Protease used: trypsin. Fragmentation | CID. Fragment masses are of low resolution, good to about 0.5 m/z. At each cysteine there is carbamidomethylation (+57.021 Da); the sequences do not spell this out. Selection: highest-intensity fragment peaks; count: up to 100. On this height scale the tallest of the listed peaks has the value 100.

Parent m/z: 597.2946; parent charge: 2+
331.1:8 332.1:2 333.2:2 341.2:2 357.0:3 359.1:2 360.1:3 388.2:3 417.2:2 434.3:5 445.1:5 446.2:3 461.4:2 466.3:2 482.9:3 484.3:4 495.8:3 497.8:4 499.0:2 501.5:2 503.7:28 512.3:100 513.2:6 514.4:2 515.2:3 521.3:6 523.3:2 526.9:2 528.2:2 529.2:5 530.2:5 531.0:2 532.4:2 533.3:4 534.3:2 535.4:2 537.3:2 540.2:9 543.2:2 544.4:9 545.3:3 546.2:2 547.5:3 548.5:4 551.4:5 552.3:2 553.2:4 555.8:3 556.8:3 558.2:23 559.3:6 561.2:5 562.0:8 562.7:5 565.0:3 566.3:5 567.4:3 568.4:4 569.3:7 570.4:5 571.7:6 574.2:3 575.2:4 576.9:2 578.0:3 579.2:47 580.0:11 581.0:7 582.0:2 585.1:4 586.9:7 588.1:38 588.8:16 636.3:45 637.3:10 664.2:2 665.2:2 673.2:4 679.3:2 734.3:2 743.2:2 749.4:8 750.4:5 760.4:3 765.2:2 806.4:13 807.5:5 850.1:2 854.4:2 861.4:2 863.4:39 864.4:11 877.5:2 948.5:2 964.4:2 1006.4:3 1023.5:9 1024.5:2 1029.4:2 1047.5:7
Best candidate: GLCGGIN(deam)STSVK - confident
Molecular formula: C48H84N14O19S
Precursor error: -1.0 ppm
Backbone bonds with an ion: 9 of 11
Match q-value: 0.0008
Identified fragments: 331.1 b_3 | 333.2 y_3 | 360.1 a_4 | 388.2 b_4 | 434.3 y_4 | 445.1 b_5 | 512.3 y_10++ | 521.3 y_5 | 540.2 b_6-H2O | 558.2 b_6 | 559.3 b_6 iso1 | 588.1 prec-H2O++ | 636.3 y_6 | 637.3 y_6 iso1 | 673.2 b_7 | 749.4 y_7 | 806.4 y_8 | 807.5 y_8 iso1 | 863.4 y_9 | 864.4 y_9 iso1 | 1006.4 y_10-NH3 | 1023.5 y_10 | 1024.5 y_10 iso1 | 1047.5 b_11